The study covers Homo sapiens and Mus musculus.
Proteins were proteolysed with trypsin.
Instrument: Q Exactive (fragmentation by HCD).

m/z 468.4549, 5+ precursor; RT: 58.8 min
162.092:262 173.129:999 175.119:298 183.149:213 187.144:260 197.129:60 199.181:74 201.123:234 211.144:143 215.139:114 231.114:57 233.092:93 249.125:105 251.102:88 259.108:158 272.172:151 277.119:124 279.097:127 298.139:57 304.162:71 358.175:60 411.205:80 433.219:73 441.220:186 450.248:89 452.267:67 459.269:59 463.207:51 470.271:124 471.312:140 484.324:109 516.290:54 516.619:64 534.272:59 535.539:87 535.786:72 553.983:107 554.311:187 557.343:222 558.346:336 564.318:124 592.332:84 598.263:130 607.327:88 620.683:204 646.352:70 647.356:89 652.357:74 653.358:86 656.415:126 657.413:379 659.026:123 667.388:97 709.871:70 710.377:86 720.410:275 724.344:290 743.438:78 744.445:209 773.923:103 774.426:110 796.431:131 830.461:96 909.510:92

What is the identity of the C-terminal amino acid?
R (arginine).

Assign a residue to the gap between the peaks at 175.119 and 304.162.
A residue mass of 129.043, that of glutamate (E), matches the observed gap of 129.043.

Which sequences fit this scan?
SLYDSLIKDHEKLELLHER
Probability: 99%

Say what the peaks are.
173.13: a2
175.12: y1
201.12: b2
304.16: y2
441.22: y3
516.29: y12 3+
553.98: y13 3+
554.31: y4
620.68: y15 3+
652.36: y10 2+
659.03: y16 3+
667.39: y5
709.87: y11 2+
710.38: y11 2+ 13C
773.92: y12 2+
774.43: y12 2+ 13C
796.43: y6
830.46: y13 2+
909.51: y7

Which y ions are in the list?
y1, y2, y3, y4, y5, y6, y7, y10, y11, y12, y13, y15 and y16.

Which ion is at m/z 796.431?
m/z 796.431 corresponds to y6, i.e. the last 6 residues (ELLHER), charge 1+.